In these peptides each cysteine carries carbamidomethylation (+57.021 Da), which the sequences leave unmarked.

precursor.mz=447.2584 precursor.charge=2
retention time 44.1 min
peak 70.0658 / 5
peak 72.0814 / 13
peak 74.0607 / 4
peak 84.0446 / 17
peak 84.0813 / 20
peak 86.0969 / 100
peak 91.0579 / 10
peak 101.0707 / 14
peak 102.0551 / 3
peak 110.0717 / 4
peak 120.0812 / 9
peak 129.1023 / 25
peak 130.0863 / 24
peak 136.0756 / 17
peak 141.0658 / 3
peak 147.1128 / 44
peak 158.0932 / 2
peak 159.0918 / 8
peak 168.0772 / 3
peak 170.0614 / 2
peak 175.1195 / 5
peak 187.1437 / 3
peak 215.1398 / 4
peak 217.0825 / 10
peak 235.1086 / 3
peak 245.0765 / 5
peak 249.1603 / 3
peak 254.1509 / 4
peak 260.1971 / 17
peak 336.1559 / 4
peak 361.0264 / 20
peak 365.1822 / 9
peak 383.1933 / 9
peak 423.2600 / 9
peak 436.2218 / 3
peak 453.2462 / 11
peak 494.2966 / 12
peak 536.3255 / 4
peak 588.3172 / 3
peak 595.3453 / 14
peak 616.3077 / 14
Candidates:
#1 QGLTAYLK (confident)
Modified residues: none
Calculated mass: 892.5018 Da
Mass error: +0.5 ppm
Bond coverage: 5 of 7
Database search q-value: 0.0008
Observed mass: 892.502 Da
Order not fixed by the main ion series: Q1-L3
Annotation:
peak 70.0658 / 5 <?>
peak 72.0814 / 13 <?>
peak 74.0607 / 4 <immonium T>
peak 84.0446 / 17 <immonium Q-NH3>
peak 84.0813 / 20 <immonium K-NH3>
peak 86.0969 / 100 <immonium L/I>
peak 91.0579 / 10 <?>
peak 101.0707 / 14 <a1>
peak 102.0551 / 3 <?>
peak 110.0717 / 4 <?>
peak 120.0812 / 9 <?>
peak 129.1023 / 25 <y1-H2O>
peak 130.0863 / 24 <y1-NH3>
peak 136.0756 / 17 <immonium Y>
peak 141.0658 / 3 <?>
peak 147.1128 / 44 <y1>
peak 158.0932 / 2 <a2>
peak 159.0918 / 8 <?>
peak 168.0772 / 3 <b2-H2O>
peak 170.0614 / 2 <?>
peak 175.1195 / 5 <?>
peak 187.1437 / 3 <int LT-CO>
peak 215.1398 / 4 <int LT>
peak 217.0825 / 10 <?>
peak 235.1086 / 3 <int AY>
peak 245.0765 / 5 <?>
peak 249.1603 / 3 <?>
peak 254.1509 / 4 <?>
peak 260.1971 / 17 <y2>
peak 336.1559 / 4 <int TAY>
peak 361.0264 / 20 <?>
peak 365.1822 / 9 <?>
peak 383.1933 / 9 <b4-NH3>
peak 423.2600 / 9 <y3>
peak 436.2218 / 3 <?>
peak 453.2462 / 11 <b5-H2O>
peak 494.2966 / 12 <y4>
peak 536.3255 / 4 <?>
peak 588.3172 / 3 <?>
peak 595.3453 / 14 <y5>
peak 616.3077 / 14 <b6-H2O>

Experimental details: In terms of species, the sample is from Microbacterium sp. Sample conditions: strain: HG3. The proteins were cleaved with trypsin. Run on Q Exactive HF.